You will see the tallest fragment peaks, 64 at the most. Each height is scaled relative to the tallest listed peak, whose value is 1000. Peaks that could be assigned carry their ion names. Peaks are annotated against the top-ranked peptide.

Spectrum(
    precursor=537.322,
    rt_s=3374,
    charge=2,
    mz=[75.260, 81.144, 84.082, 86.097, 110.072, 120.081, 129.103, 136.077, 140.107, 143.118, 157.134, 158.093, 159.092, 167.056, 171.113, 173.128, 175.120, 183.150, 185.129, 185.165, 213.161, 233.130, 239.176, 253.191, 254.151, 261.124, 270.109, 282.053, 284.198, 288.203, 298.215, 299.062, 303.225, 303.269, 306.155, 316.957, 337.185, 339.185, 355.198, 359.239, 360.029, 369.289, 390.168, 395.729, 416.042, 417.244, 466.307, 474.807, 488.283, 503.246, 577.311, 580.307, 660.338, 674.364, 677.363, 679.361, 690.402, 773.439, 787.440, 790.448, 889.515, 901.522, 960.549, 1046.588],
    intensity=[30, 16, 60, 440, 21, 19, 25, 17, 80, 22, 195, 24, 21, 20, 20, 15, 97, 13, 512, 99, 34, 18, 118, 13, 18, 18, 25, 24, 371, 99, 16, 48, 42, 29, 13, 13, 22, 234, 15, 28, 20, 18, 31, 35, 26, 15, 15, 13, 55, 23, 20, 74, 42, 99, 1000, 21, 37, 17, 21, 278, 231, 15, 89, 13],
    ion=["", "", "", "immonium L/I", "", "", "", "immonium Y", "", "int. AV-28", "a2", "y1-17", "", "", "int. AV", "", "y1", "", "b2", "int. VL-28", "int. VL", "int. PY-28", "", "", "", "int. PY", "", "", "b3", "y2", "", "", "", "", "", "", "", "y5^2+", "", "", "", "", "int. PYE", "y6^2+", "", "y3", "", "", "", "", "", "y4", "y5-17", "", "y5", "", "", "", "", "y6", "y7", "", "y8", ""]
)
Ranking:
- LAVLPYELR (confidence 99%)
Modified residues: none | Chemical formula: C51H84N12O13 | Share of listed intensity explained: 78% | Cleavages seen: 8 of 8 | From protein: RNA-binding protein NOB1 (NOB1, Q9ULX3) | Position in protein: 46-54 | Organism: Homo sapiens

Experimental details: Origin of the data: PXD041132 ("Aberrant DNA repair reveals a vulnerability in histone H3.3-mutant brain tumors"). The specimen is from Homo sapiens. Digest: trypsin. Mass spectrometer: Q Exactive HF. Fragmentation method: HCD.